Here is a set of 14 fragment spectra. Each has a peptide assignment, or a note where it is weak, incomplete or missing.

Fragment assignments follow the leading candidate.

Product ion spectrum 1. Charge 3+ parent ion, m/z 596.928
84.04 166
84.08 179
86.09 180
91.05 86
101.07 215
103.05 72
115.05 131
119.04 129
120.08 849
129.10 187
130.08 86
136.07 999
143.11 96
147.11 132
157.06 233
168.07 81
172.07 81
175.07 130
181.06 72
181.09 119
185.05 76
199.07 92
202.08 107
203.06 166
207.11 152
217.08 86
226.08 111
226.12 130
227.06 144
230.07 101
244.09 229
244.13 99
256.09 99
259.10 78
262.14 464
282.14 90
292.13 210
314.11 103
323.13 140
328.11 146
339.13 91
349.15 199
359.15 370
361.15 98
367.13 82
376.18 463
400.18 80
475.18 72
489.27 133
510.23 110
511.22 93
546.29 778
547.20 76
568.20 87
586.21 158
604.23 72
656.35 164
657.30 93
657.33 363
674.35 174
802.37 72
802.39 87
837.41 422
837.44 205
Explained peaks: 546.29 -> y5; 262.14 -> y2; 376.18 -> y3; 837.41 -> y7; 359.15 -> y3-NH3; 657.33 -> y6-NH3; 674.35 -> y6; 656.35 -> y6-H2O; 586.21 -> b6-H2O; 489.27 -> y4; 244.13 -> y2-H2O; 400.18 -> int. GLND; 547.20 -> b5; 604.23 -> b6
Hits:
1. SDQDTGNSFYQGLNDK | high, 99%

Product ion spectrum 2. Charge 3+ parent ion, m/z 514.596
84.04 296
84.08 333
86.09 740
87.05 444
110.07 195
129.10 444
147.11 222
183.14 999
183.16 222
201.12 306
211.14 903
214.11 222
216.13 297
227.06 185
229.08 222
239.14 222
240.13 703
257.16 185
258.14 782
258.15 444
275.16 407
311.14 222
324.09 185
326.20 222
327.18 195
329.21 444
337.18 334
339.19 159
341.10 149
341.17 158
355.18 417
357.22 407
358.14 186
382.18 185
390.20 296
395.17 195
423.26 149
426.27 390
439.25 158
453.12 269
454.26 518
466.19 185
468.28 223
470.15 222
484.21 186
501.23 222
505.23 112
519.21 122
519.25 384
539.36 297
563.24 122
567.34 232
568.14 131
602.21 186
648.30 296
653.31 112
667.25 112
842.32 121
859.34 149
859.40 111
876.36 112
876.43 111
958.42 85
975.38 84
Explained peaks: 258.14 -> b3; 240.13 -> b3-H2O; 454.26 -> b5; 129.10 -> y1-H2O; 201.12 -> b2; 390.20 -> y3; 567.34 -> b6; 147.11 -> y1; 501.23 -> y4-H2O; 257.16 -> y2-H2O; 859.34 -> y7-NH3; 876.36 -> y7
Hits:
1. ISGVPIVNNEEDQK | fairly high, 90%

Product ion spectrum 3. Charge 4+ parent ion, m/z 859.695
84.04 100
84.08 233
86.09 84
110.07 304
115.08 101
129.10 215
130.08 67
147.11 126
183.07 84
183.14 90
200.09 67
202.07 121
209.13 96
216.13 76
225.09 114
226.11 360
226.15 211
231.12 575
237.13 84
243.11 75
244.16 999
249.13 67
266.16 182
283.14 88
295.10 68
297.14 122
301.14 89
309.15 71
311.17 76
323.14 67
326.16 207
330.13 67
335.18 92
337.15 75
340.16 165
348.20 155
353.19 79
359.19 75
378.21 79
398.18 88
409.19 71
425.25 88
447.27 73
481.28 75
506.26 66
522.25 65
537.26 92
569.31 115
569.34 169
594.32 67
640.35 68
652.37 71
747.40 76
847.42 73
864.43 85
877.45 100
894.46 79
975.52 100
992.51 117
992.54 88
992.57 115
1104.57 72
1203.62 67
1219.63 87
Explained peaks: 244.16 -> y2; 266.16 -> b2; 569.34 -> y5; 335.18 -> b3-H2O; 992.54 -> b9; 353.19 -> b3; 359.19 -> y3; 481.28 -> b4; 652.37 -> y6-CH4SO; 249.13 -> b2-NH3
Hits:
1. KHSKPTQANPQGGISNQEAPIHVSNVM[Oxidation]PLDPK | low, 60%

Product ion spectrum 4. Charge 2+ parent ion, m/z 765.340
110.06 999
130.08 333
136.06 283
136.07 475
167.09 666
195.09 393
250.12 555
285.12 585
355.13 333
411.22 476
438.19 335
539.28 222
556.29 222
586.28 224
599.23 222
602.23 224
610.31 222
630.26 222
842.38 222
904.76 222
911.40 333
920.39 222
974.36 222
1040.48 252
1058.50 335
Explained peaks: 250.12 -> a2; 411.22 -> y3; 136.07 -> imm(Y); 911.40 -> y8; 602.23 -> b5-NH3; 539.28 -> y4; 610.31 -> y5; 974.36 -> b9-NH3
Hits:
1. NYGHFEGDAQTYK | fairly high, 90%

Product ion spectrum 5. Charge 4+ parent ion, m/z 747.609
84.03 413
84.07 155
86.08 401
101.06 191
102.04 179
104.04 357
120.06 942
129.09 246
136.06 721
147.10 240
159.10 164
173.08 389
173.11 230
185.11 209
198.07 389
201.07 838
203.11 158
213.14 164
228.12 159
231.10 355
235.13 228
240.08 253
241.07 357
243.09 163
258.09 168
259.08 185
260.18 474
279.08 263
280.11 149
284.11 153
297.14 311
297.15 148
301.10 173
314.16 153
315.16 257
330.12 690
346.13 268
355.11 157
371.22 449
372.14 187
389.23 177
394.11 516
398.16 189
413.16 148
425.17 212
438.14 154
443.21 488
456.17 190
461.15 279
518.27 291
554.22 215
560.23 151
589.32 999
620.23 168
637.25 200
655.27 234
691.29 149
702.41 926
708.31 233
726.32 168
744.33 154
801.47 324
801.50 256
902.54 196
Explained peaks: 589.32 -> y5; 702.41 -> y6; 801.47 -> y7; 518.27 -> y4; 655.27 -> b7-H2O; 554.22 -> b6-H2O; 425.17 -> b5-H2O; 389.23 -> y3; 726.32 -> b8-H2O; 744.33 -> b8
Hits:
1. EAAGNETAEQMVQSVYDDFTVIAEELK | low, 60%

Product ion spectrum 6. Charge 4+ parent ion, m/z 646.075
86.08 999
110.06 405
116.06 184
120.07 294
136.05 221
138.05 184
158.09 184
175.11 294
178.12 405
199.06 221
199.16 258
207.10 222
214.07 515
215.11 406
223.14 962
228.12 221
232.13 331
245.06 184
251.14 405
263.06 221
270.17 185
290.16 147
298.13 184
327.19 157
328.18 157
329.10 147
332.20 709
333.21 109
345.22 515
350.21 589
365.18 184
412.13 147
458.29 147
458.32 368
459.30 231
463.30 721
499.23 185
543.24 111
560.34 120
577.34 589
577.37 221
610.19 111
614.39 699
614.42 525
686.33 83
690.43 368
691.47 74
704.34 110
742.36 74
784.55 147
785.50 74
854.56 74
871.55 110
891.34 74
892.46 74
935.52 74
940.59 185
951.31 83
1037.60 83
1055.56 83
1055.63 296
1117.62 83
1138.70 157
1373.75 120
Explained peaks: 463.30 -> b4; 614.39 -> y6; 577.34 -> b5; 458.32 -> y4; 690.43 -> b6; 871.55 -> y9
Hits:
1. HIVLNLEDLS[Phospho]FM[Oxidation]DSSGLGVILGR | low, 45%
2. HIVLNLEDLSFM[Oxidation]DS[Phospho]SGLGVILGR | very low, 30%
3. HIVLNLEDLSFM[Oxidation]DSS[Phospho]GLGVILGR | very low, 10%
The site of the modification is ambiguous.

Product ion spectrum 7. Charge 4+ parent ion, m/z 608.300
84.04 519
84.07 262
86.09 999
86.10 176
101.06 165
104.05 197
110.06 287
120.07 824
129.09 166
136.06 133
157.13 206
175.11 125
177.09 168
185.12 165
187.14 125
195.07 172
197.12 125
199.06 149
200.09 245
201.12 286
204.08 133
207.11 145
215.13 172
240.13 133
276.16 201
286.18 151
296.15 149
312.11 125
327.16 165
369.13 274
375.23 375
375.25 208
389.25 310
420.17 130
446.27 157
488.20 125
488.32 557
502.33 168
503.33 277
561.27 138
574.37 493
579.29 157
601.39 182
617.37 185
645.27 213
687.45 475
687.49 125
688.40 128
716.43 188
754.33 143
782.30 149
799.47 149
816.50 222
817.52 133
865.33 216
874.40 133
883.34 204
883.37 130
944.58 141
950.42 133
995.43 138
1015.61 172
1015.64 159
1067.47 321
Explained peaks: 574.37 -> y5; 687.45 -> y6; 503.33 -> y4; 816.50 -> y7; 86.10 -> imm(L/I); 1015.61 -> y9; 799.47 -> y7-NH3; 561.27 -> b5-H3PO4; 874.40 -> b8-H3PO4
Hits:
1. KESFS[Phospho]PSEMQAIAQELASLRK | medium, 70%
2. KES[Phospho]FSPSEMQAIAQELASLRK | very low, 10%
3. KESFSPS[Phospho]EMQAIAQELASLRK | very low, 5%
The site of the modification is ambiguous.

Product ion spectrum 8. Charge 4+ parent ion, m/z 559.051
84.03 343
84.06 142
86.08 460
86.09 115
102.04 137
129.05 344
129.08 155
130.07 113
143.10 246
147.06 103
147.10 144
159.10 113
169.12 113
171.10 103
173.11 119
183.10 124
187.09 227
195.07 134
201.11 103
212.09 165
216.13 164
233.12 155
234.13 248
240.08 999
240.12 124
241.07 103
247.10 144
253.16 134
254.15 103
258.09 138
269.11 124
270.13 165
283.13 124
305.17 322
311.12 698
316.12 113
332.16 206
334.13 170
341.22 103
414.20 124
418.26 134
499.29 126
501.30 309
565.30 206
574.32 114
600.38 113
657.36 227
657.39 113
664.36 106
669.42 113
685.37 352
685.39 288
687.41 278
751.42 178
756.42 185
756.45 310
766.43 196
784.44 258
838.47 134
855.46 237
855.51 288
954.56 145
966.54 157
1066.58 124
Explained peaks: 685.37 -> b13^2; 501.30 -> y5-CH4SO; 855.46 -> b8; 565.30 -> y5; 751.42 -> y7; 418.26 -> y4; 664.36 -> y6
Hits:
1. EQAVSALREQVASLSVM[Oxidation]IASK | fairly high, 90%

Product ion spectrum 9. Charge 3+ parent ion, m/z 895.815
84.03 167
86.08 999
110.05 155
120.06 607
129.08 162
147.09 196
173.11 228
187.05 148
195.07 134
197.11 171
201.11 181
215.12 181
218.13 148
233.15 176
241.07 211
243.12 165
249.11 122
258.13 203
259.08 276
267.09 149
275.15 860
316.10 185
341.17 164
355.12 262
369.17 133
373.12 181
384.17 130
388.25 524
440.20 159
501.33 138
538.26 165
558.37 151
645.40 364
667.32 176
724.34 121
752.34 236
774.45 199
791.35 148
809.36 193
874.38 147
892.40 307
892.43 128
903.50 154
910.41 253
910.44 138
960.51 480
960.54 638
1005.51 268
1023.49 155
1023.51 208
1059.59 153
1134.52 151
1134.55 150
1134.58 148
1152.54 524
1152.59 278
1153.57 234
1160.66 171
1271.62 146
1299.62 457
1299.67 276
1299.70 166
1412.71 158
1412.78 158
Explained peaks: 1152.54 -> b10; 960.51 -> y10; 1299.62 -> b11; 645.40 -> y7; 892.40 -> b8-H2O; 910.41 -> b8; 752.34 -> b6; 774.45 -> y8; 809.36 -> b7; 1023.49 -> b9; 903.50 -> y9; 1059.59 -> y11; 558.37 -> y6; 1134.52 -> b10-H2O; 791.35 -> b7-H2O; 501.33 -> y5
Hits:
1. EENIEHGTIEFIITVGEESGLIGAK | fairly high, 90%

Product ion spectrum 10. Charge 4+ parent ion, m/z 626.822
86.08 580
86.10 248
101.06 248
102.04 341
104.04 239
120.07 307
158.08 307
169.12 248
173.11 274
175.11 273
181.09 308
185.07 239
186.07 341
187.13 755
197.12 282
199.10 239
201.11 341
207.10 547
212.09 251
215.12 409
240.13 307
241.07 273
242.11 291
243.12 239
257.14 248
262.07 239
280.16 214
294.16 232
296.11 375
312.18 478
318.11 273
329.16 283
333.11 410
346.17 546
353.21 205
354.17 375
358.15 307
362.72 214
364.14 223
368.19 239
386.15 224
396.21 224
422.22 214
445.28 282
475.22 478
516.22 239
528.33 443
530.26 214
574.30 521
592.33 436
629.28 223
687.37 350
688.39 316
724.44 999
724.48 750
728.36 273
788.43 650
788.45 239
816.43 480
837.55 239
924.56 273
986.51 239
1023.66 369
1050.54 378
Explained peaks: 528.33 -> y5-CH4SO; 592.33 -> y5; 318.11 -> b3; 728.36 -> b7; 924.56 -> y9-CH4SO; 86.10 -> imm(L/I); 986.51 -> y18-NH3^2; 185.07 -> b2-H2O; 516.22 -> b5; 788.45 -> y7; 629.28 -> b6
Hits:
1. MADPTIVEEVM[Oxidation]NAVSIPVM[Oxidation]AKAR | fairly high, 85%
2. M[Oxidation]ADPTIVEEVMNAVSIPVM[Oxidation]AKAR | very low, 5%
The site of the modification is ambiguous.

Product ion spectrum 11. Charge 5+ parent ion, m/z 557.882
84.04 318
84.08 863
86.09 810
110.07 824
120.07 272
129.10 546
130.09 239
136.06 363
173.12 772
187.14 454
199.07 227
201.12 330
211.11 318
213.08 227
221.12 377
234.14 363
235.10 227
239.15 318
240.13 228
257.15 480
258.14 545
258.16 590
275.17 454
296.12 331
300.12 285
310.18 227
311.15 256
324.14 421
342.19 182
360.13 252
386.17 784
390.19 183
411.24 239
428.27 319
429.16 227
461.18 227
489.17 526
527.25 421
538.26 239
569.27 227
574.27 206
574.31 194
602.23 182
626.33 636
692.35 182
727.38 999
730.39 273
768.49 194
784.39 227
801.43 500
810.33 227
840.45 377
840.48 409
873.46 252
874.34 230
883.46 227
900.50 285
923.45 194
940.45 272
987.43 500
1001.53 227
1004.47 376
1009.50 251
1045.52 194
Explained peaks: 84.08 -> imm(K-NH3); 386.17 -> b3; 987.43 -> b8; 801.43 -> y7; 275.17 -> y2; 221.12 -> a2; 84.04 -> imm(E-H2O); 900.50 -> y8; 730.39 -> y6; 874.34 -> b7; 784.39 -> y7-NH3; 883.46 -> y8-NH3; 1001.53 -> y9
Hits:
1. TFHPDM[Oxidation]EIKVEDNVLTVARPSDQK | fairly high, 90%

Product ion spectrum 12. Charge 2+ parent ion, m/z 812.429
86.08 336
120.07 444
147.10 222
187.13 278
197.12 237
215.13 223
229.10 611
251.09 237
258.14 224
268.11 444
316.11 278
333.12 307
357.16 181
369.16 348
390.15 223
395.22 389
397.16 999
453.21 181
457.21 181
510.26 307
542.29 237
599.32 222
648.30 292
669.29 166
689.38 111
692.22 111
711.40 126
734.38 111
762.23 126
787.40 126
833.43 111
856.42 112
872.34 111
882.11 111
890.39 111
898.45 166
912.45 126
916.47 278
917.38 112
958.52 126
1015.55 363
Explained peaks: 395.22 -> y3; 510.26 -> b5; 542.29 -> y4; 599.32 -> y5; 787.40 -> y7
Hits:
1. [Gln->pyro-Glu]-QGVEIVVESTGFFTK | fairly high, 90%

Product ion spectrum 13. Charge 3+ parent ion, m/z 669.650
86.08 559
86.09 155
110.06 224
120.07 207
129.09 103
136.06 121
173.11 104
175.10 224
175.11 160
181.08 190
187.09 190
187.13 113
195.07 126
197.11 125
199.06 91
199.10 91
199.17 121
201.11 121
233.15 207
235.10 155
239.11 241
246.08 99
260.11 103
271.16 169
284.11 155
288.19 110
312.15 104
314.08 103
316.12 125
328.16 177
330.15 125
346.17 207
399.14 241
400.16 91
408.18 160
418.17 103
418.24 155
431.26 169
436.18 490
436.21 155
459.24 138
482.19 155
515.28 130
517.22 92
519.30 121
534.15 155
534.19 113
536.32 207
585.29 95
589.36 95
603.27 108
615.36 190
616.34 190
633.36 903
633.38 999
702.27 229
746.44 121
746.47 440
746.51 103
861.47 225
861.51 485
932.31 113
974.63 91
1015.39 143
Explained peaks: 633.36 -> y5; 436.18 -> b4-H3PO4; 746.47 -> y6; 239.11 -> b2; 702.27 -> b6; 861.47 -> y7; 536.32 -> y4; 616.34 -> y5-NH3; 615.36 -> y5-H2O; 418.24 -> y3-NH3; 519.30 -> y4-NH3; 932.31 -> b8
Hits:
1. HTS[Phospho]QPADDTLDIPTFLR | medium, 80%
2. HT[Phospho]SQPADDTLDIPTFLR | very low, 5%
The site of the modification is ambiguous.

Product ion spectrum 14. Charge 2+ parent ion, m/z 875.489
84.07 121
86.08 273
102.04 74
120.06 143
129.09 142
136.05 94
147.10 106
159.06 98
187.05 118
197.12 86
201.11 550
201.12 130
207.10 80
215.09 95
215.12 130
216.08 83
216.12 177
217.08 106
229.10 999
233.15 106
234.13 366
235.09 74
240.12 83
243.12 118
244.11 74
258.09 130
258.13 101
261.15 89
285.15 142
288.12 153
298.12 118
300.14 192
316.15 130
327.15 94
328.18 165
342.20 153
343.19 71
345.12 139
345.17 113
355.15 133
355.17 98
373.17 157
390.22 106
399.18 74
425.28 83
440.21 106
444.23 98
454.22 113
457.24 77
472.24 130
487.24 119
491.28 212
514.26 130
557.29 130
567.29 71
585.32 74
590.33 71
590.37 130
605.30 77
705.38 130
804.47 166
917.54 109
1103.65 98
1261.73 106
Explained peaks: 491.28 -> y5; 342.20 -> b3; 705.38 -> y7; 917.54 -> y9
Hits:
1. VEIFSAGEIVDVTGVSK | fairly high, 90%

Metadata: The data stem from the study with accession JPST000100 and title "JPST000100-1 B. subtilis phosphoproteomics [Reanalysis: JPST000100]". The sample originates from Bacillus subtilis. The sample was digested using trypsin. Acquisition was done on TripleTOF 5600.